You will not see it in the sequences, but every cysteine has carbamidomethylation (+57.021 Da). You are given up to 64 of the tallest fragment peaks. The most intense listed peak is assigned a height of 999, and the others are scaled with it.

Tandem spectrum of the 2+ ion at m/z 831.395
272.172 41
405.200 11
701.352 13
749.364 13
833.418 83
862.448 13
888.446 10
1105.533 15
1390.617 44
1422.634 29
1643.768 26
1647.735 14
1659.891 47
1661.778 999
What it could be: {"EMFMK(hib)NAHVTDPR": "very low"}
Fragment ions:
y2	272.172
y11^2	701.352
b11	1390.617
precursor	1661.778

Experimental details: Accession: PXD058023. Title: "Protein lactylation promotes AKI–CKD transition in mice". Sample organism: Mus musculus. Kidney tissue ground in liquid nitrogen and lysed in 8 M urea with deacetylase inhibitors (NAM, TSA). Proteins reduced with DTT, alkylated with iodoacetamide and digested with trypsin. Lactyl-lysine peptides enriched, analysed by LC-MS/MS on a timsTOF Pro. Sample conditions: material: kidney. The sample was digested using trypsin. Spectra were acquired on timsTOF Pro. Fragment peaks have been charge-reduced to 1+ wherever their charge could be determined.